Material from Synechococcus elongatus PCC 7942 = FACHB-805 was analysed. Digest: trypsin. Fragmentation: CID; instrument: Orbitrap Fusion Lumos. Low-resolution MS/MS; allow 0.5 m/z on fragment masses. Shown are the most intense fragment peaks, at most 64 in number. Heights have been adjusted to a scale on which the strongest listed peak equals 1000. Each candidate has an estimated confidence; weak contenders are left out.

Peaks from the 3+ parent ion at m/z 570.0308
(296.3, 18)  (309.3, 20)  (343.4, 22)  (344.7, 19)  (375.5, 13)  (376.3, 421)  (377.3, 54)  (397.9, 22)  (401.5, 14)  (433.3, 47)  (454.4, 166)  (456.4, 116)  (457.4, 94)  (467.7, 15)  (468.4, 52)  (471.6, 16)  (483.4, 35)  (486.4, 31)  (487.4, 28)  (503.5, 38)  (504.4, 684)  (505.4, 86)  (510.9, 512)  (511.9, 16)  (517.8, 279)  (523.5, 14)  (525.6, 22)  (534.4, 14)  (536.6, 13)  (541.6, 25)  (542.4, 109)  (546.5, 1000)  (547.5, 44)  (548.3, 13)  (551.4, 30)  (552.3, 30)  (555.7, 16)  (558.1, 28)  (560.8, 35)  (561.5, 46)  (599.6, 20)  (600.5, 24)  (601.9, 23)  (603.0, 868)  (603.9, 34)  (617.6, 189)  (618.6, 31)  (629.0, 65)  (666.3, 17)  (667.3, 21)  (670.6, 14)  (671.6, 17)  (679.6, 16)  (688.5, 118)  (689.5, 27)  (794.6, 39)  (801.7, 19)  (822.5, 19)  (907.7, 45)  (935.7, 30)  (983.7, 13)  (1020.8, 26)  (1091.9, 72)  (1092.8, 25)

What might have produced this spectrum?
[+229.1629]-GPVPVDILAIQK[+229.1629] (very strong)

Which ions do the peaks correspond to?
b9²⁺ = 546.5; b10²⁺ = 603.0; y2 = 504.4; b8²⁺ = 510.9; y1 = 376.3; y3 = 617.6; b7²⁺ = 454.4; y4 = 688.5; y2 13C = 505.4; b9 = 1091.9; y1 13C = 377.3; b7 = 907.7; b6 = 794.6; b3 = 483.4; y2-H2O = 486.4; y3 13C = 618.6; y4 13C = 689.5; b8 = 1020.8; b9 13C = 1092.8; y3-NH3 = 600.5; b6²⁺ = 397.9; y3²⁺ = 309.3

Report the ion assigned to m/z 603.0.
Assignment for m/z 603.0: b10²⁺, i.e. the first 10 residues (GPVPVDILAI), charge 2+.

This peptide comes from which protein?
Antitoxin SocA-like Panacea domain-containing protein (Synpcc7942_0762, Q31Q75), residues 61 to 72.